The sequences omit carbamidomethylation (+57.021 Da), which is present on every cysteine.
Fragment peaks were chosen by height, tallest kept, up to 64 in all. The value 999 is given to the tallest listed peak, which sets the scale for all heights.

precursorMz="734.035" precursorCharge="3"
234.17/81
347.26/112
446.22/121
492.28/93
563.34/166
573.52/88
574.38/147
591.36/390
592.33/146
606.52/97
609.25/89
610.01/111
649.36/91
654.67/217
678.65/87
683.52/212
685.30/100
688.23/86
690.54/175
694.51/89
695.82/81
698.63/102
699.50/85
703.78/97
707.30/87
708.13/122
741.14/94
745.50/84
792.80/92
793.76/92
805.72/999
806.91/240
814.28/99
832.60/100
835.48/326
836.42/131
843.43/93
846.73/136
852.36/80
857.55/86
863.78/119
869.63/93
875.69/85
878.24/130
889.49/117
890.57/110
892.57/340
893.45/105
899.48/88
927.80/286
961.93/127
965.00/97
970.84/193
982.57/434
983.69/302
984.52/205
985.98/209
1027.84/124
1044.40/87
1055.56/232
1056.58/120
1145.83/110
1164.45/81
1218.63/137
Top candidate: FICAVPGFYYFNFQVISK (confidence 0.99)
Chemical formula: C109H150N22O25S; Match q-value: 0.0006; Protein match: Complement C1q subcomponent subunit A (C1qa, P98086); Organism: Mus musculus; Residues the ladder does not order: F1-I2, C3-A4, P6-G7, N12-F13
Interpreted peaks:
y2+: 234.17
y3+: 347.26
y4+: 446.22
b4+: 492.28
a5+: 563.34
y9++: 573.52
y5+: 574.38
b5+: 591.36
b5+ M+1: 592.33
b10++: 610.01
b11++: 683.52
b7+: 745.50
y13++: 805.72
y7+: 835.48
y7+ M+1: 836.42
b14++: 878.24
b8+: 892.57
b8+ M+1: 893.45
b15++: 927.80
y16++: 970.84
y8+: 982.57
y8+ M+1: 983.69
b17++: 1027.84
b9+: 1055.56
b9+ M+1: 1056.58
b10+: 1218.63

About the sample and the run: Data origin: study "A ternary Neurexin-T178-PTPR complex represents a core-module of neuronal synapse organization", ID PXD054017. The study covers Mus musculus and Rattus norvegicus. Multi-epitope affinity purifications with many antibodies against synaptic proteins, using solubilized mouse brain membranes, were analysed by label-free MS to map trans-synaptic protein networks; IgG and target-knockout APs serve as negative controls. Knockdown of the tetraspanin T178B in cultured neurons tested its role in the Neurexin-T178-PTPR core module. Brain or neuron membrane fractions solubilized in CL-91, affinity-purified, run briefly on SDS-PAGE, lanes cut in two sections, in-gel trypsin digest; nanoLC C18, acetic acid/acetonitrile gradient, Orbitrap Elite (CID top10) or Q Exactive HF-X (HCD top25), positive mode. Experimental condition: material: brain membrane fraction; treatment: affinity purification with anti-GBRA1; method: Orbitrap Elite, CID top10. Digestion enzyme: trypsin. Note that fragmentation was by CID. Fragment tolerance: 0.5 m/z.